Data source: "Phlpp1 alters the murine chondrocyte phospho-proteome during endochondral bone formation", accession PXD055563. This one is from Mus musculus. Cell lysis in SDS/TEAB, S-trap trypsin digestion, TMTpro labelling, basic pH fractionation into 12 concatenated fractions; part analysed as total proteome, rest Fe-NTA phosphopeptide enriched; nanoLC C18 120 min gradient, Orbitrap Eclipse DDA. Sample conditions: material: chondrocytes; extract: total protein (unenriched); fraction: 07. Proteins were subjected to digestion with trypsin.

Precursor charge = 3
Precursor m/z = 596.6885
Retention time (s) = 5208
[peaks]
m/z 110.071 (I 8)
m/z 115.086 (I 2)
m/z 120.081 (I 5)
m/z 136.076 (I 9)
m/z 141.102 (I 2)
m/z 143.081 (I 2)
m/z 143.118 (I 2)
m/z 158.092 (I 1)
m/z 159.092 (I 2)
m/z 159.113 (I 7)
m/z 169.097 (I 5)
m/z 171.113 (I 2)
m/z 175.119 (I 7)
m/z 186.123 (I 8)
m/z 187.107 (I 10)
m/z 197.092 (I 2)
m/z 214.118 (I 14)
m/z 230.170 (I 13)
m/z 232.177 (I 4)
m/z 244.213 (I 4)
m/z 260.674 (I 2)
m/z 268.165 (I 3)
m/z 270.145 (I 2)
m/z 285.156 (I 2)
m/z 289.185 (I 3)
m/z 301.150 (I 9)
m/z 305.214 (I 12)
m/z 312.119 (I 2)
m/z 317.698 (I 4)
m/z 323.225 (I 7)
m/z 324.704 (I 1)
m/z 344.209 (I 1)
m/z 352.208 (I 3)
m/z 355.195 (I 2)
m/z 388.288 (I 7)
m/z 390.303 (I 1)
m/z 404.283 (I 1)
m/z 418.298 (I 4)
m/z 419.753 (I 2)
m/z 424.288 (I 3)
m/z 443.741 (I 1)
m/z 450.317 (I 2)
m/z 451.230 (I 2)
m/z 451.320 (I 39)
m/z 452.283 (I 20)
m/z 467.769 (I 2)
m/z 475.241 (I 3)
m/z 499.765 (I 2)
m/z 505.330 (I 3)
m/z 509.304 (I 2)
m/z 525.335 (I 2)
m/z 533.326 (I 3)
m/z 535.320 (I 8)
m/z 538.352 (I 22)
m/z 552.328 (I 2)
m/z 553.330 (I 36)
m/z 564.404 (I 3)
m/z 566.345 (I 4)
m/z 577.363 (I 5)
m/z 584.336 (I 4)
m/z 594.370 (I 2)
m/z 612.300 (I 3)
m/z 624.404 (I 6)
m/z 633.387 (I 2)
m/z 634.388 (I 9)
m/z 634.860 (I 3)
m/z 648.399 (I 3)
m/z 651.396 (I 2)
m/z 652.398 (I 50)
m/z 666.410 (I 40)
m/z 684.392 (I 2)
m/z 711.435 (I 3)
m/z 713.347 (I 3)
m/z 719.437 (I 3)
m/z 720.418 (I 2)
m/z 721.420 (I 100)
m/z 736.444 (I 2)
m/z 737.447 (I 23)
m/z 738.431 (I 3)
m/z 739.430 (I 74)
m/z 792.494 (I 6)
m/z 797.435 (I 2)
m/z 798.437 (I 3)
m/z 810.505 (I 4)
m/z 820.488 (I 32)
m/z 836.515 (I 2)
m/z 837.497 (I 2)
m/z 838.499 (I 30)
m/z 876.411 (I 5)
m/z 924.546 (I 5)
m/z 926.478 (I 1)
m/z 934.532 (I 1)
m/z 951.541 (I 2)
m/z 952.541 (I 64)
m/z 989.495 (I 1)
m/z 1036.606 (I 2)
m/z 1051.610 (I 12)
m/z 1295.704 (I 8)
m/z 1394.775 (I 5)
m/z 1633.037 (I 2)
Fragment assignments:
- 451.320: y1 +K[+304.2071]
- 538.352: y2 +S
- 666.410: y4 +AG
- 737.447: y5 +A
- 836.515: y6 +V
- 452.283: b1 +[+304.2071]-F
- 553.330: b2 +T
- 652.398: b3 +V
- 739.430: b4 +S
- 838.499: b5 +V
- 952.541: b6 +N
- 1051.610: b7 +V
- 260.674: y2-H2O++
- 577.363: y3-H2O
- 289.185: y3-H2O++
- 648.399: y4-H2O
- 324.704: y4-H2O++
- 719.437: y5-H2O
- 720.418: y5-NH3
- 535.320: b2-H2O
- 634.388: b3-H2O
- 721.420: b4-H2O
- 820.488: b5-H2O
- 934.532: b6-H2O
- 424.288: a1
- 525.335: a2
- 624.404: a3
- 711.435: a4
- 810.505: a5
- 924.546: a6
- 115.086: int AA-CO
- 143.081: int AA
- 143.118: int VA-CO
- 159.113: int VS-CO
- 169.097: int VS-H2O
- 171.113: int VA
- 186.123: int VN-CO
- 187.107: int VS
- 214.118: int VN
- 285.156: int NVA
- 301.150: int SVN
- 120.081: imm F
- 305.214: cleaved tag
Best candidate: [+304.2071]-FTVSVNVAAGSK[+304.2071]
Confidence: near certain
Molecular formula: C68[13C]14H136N16[15N]4O23
Bond coverage: 10 of 11
Source protein: Inter-alpha-trypsin inhibitor heavy chain H3 (Itih3, Q61704)
Protein positions: 138-149
Protein's organism: Mus musculus
Precursor neutral mass: 1787.044 Da
Order not shown by the fragments: A9-G10